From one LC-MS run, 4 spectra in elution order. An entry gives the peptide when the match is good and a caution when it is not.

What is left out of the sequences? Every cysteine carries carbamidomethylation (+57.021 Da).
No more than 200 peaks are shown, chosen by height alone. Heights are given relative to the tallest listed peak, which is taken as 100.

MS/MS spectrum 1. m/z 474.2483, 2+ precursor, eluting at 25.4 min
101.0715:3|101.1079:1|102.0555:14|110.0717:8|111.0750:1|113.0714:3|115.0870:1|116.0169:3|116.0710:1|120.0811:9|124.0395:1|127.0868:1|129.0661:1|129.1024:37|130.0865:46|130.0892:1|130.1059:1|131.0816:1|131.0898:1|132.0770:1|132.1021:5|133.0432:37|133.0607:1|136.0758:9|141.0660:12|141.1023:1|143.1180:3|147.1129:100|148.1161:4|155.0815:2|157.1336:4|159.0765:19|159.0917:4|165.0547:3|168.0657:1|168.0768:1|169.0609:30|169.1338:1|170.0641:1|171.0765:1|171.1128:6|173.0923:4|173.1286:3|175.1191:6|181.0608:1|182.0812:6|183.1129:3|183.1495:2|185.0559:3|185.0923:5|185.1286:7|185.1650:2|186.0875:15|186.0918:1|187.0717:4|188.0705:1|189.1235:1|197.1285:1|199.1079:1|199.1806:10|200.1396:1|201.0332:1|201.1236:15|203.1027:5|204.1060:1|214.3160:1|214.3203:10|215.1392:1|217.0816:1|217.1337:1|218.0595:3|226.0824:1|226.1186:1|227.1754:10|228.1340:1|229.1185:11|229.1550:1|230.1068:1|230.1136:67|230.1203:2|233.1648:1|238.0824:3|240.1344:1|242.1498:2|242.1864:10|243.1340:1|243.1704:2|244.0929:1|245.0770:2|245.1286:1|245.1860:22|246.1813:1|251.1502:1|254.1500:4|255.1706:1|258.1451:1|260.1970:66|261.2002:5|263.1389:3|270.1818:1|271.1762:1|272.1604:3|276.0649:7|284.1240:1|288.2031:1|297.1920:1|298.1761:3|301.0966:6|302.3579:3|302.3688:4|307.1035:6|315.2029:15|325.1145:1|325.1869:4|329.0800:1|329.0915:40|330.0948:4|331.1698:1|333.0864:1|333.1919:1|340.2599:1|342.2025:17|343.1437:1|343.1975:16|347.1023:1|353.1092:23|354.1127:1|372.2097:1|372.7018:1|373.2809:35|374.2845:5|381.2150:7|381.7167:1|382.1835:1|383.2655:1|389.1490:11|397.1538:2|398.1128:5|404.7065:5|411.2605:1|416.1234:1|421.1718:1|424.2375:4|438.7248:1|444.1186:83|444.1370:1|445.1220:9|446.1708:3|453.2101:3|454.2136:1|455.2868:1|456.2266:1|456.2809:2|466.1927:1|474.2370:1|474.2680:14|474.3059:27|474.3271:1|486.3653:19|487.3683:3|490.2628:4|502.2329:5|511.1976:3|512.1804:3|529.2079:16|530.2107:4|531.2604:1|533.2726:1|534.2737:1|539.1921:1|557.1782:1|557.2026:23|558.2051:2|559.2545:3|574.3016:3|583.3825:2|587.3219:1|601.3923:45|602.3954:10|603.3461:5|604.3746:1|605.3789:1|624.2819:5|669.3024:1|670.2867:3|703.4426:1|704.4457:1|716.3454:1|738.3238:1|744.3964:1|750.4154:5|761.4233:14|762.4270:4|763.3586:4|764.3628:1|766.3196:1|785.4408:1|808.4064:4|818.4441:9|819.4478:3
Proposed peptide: EGCDLLLK (prob. 99%)
Mods: only the fixed ones
Molecular formula: C40H70N10O14S
Monoisotopic mass: 946.4794 Da
Error: +2.8 ppm
Backbone bonds with an ion: 7 of 7
Measured neutral mass: 946.482 Da
Fragment assignments: 147.1129 (y1); 444.1186 (b4-H2O); 260.1970 (y2); 130.0865 (y1-NH3); 601.3923 (y5); 329.0915 (b3-H2O); 133.0432 (immonium C(cam)); 129.1024 (y1-H2O); 373.2809 (y3); 169.0609 (b2-H2O); 557.2026 (b5-H2O); 159.0765 (a2); 486.3653 (y4); 342.2025 (internal-DLL); 201.1236 (internal-DL-CO); 102.0555 (a1); 761.4233 (y6); 389.1490 (internal-CDL); 229.1185 (internal-DL); 227.1754 (internal-LL); 242.1864 (y2-H2O); 199.1806 (internal-LL-CO); 602.3954 (y5 iso1); 445.1220 (b4-H2O iso1); 818.4441 (y7); 276.0649 (internal-CD); 381.2150 (y6(2+)); 374.2845 (y3 iso1); 261.2002 (y2 iso1); 502.2329 (internal-CDLL); 187.0717 (b2); 148.1161 (y1 iso1); 762.4270 (y6 iso1); 330.0948 (b3-H2O iso1); 819.4478 (y7 iso1); 670.2867 (b6-H2O); 487.3683 (y4 iso1); 446.1708 (internal-GCDL); 218.0595 (internal-GC); 558.2051 (b5-H2O iso1); 583.3825 (y5-H2O); 243.1704 (y2-NH3); 333.0864 (internal-GCD); 101.1079 (immonium K); 130.1059 (y1-H2O iso1); 170.0641 (b2-H2O iso1); 381.7167 (y6(2+) iso1); 455.2868 (internal-DLLL); 744.3964 (y6-NH3); 372.2097 (y6-H2O(2+)); 340.2599 (internal-LLL); 347.1023 (b3); 372.7018 (y6-NH3(2+))

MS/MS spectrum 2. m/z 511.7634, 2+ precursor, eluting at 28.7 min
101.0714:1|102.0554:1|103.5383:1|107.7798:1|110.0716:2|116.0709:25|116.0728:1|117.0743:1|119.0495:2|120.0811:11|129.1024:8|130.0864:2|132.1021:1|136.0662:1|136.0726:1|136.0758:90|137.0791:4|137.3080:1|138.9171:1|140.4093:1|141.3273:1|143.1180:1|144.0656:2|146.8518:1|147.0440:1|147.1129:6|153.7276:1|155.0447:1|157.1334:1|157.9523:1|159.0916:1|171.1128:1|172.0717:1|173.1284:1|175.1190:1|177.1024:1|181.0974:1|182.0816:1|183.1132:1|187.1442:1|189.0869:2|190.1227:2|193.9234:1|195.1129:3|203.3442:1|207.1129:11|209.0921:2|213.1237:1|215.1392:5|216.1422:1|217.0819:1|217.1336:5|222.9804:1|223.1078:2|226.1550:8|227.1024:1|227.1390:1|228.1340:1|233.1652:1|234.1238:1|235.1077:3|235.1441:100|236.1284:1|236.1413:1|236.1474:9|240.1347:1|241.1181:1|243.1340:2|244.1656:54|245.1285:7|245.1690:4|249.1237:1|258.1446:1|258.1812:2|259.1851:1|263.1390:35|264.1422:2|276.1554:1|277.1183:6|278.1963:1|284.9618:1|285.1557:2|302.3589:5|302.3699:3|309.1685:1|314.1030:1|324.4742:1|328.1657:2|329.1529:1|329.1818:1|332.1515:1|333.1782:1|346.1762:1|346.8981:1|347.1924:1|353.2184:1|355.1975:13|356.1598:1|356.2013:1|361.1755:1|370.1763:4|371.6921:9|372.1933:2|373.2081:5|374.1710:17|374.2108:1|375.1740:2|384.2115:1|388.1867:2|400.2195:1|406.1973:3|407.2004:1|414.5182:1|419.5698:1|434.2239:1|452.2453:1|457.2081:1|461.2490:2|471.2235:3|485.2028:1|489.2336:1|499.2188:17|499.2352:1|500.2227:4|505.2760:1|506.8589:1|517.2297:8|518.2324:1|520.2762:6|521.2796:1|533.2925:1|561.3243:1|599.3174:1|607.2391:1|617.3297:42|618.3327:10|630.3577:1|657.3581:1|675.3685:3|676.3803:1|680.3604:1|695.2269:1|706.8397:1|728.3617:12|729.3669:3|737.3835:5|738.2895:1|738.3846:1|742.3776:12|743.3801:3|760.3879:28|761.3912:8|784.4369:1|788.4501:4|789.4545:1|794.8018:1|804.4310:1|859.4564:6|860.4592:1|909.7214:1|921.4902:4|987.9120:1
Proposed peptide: YIEPFEPK (prob. 98%)
Mods: none
Molecular formula: C50H71N9O14
Monoisotopic mass: 1021.5120 Da
Error: +0.2 ppm
Backbone bonds with an ion: 6 of 7
Measured neutral mass: 1021.512 Da
Fragment assignments: 136.0758 (immonium Y); 244.1656 (y2); 617.3297 (y5); 374.1710 (internal-EPF); 355.1975 (y3-H2O); 728.3617 (y6-H2O); 120.0811 (immonium F); 618.3327 (y5 iso1); 226.1550 (y2-H2O); 129.1024 (y1-H2O); 245.1285 (internal-PF); 520.2762 (y4); 147.1129 (y1); 859.4564 (y7); 277.1183 (internal-FE); 373.2081 (y3); 217.1336 (internal-PF-CO); 215.1392 (internal-IE-CO); 137.0791 (immonium Y iso1); 245.1690 (y2 iso1); 729.3669 (y6-H2O iso1); 471.2235 (internal-PFEP); 406.1973 (b3); 375.1740 (internal-EPF iso1); 209.0921 (internal-EP-H2O); 243.1340 (internal-IE); 388.1867 (b3-H2O); 130.0864 (y1-NH3); 860.4592 (y7 iso1); 521.2796 (y4 iso1); 356.2013 (y3-H2O iso1); 407.2004 (b3 iso1); 227.1024 (internal-EP); 599.3174 (y5-H2O); 216.1422 (internal-IE-CO iso1); 309.1685 (y5(2+)); 227.1390 (y2-NH3); 374.2108 (y3 iso1); 102.0554 (immonium E); 356.1598 (internal-EPF-H2O); 249.1237 (internal-FE-CO)

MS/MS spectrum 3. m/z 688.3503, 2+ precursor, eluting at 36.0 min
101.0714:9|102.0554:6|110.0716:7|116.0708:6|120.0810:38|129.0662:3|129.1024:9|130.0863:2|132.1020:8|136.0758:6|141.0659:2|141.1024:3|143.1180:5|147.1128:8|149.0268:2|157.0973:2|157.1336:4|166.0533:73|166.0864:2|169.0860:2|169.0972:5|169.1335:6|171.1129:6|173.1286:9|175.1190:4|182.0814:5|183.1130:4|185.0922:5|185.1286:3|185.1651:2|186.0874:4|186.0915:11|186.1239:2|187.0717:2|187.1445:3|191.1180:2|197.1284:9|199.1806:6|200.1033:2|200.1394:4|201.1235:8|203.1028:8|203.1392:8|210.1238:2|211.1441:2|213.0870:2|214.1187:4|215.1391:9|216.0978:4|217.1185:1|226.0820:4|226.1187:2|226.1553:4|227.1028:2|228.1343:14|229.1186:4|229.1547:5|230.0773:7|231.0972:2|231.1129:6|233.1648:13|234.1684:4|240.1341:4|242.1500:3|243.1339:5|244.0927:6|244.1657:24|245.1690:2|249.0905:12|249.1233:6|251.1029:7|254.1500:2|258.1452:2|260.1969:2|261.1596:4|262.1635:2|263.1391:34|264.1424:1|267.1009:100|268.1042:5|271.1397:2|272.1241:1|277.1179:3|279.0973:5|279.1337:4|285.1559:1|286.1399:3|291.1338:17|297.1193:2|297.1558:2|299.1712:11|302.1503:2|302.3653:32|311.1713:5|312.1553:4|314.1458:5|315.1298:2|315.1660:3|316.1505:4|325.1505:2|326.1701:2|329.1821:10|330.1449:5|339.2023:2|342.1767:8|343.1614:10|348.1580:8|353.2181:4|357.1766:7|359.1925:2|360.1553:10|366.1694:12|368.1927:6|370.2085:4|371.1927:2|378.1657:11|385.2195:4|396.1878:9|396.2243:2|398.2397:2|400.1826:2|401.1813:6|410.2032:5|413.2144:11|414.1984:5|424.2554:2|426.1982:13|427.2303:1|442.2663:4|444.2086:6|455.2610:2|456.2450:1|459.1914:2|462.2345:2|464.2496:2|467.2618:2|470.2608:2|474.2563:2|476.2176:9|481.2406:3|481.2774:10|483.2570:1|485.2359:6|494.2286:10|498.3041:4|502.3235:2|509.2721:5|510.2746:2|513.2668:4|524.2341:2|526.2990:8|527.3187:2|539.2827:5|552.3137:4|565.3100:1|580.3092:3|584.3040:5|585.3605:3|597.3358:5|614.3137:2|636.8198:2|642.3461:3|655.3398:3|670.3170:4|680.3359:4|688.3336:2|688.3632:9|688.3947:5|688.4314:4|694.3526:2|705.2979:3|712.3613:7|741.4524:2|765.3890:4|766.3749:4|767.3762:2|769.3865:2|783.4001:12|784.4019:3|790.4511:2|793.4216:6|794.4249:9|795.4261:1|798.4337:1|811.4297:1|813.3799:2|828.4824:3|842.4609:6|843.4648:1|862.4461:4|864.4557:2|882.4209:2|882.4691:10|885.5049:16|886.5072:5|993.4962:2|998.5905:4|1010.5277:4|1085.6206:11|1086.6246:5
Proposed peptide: no reliable match
Measured neutral mass: 1374.686 Da

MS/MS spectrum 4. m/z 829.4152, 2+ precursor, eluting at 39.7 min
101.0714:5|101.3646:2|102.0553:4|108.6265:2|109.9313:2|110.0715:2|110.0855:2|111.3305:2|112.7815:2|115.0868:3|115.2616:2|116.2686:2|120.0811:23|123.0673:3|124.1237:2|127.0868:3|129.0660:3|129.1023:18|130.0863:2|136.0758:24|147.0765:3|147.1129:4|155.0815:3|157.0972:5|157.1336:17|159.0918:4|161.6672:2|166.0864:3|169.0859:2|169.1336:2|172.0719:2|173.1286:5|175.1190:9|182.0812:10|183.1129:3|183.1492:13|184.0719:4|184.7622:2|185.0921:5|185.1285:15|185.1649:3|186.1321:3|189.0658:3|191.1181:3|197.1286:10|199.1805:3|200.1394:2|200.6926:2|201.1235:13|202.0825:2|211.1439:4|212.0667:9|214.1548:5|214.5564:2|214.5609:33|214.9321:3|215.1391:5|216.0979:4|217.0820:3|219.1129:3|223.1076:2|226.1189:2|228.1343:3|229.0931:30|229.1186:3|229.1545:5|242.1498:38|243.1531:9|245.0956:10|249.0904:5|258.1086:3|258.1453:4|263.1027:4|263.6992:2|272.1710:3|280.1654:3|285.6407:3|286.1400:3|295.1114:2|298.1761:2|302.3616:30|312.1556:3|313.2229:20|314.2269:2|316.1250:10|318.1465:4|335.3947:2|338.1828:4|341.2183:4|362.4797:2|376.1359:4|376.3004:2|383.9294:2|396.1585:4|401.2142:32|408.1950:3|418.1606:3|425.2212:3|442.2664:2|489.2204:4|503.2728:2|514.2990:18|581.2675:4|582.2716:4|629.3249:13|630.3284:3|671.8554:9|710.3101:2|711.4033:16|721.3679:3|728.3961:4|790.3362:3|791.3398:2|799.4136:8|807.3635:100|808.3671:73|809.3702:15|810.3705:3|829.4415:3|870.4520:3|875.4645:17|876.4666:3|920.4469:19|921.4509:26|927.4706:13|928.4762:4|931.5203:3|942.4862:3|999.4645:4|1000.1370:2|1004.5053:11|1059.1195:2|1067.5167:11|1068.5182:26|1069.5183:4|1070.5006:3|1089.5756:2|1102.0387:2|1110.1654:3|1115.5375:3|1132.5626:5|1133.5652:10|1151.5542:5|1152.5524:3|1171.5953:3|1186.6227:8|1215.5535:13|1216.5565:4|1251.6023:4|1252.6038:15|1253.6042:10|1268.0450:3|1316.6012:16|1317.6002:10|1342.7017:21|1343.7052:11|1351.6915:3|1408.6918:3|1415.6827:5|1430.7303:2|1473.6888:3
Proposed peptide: NNSPIQEFVDIPER (prob. 99%)
Mods: none
Molecular formula: C72H112N20O25
Monoisotopic mass: 1656.8107 Da
Error: +3.1 ppm
Backbone bonds with an ion: 10 of 13
Measured neutral mass: 1656.816 Da
Fragment assignments: 401.2142 (y3); 229.0931 (b2); 120.0811 (immonium F); 1342.7017 (y11); 514.2990 (y4); 875.4645 (y7); 629.3249 (y5); 1004.5053 (y8); 1343.7052 (y11 iso1); 316.1250 (b3); 212.0667 (b2-NH3); 175.1190 (y1); 671.8554 (y11(2+)); 1132.5626 (y9); 101.0714 (immonium Q); 728.3961 (y6); 102.0553 (immonium E); 876.4666 (y7 iso1); 1115.5375 (y9-NH3); 630.3284 (y5 iso1); 280.1654 (internal-SPI-H2O); 298.1761 (internal-SPI)

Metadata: Taxonomy: Legionella pneumophila. The digest was prepared with trypsin. For these measurements the instrument was Q Exactive and fragmentation was done by HCD.